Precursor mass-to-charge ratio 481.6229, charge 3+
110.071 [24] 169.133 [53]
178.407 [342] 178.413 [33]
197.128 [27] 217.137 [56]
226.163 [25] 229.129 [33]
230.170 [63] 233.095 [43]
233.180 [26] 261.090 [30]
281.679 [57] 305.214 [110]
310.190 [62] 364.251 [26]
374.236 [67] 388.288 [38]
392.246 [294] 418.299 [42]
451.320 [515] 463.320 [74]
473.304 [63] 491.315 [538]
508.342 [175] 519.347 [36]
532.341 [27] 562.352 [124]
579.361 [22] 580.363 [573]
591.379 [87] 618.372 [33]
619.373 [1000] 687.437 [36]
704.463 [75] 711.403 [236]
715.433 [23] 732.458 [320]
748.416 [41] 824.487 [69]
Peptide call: (+304.21)-SVQLMEK(+304.21), high
Molecular formula: C51[13C]14H113N11[15N]4O18S
Theoretical neutral mass: 1441.8460 Da
Precursor error: +0.6 ppm
Explained intensity: 78%
Organism: Bos taurus
Residues the ladder does not order: none
Identified fragments: 451.320 = y1; 226.163 = y1²⁺; 580.363 = y2; 711.403 = y3; 824.487 = y4; 392.246 = b1; 491.315 = b2; 619.373 = b3; 732.458 = b4; 562.352 = y2-H2O; 281.679 = y2-H2O²⁺; 473.304 = b2-H2O; 715.433 = b4-NH3; 364.251 = a1; 463.320 = a2; 591.379 = a3; 704.463 = a4; 233.095 = ME-CO internal; 261.090 = ME internal; 305.214 = whole tag

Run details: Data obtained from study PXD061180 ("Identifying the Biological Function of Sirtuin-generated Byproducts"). Organism: Homo sapiens. Recorded for this sample: strain: HCT116; material: cell lysate; extract: soluble fraction after 48-58 °C heat gradient; multiplexed treatments: water control, O-acetyl-ADP-ribose, ADP-ribose, nicotinamide, NAD, AMP (1 mM each). Digestion: trypsin. The measurements used Orbitrap Fusion Lumos as the mass spectrometer and HCD for fragmentation.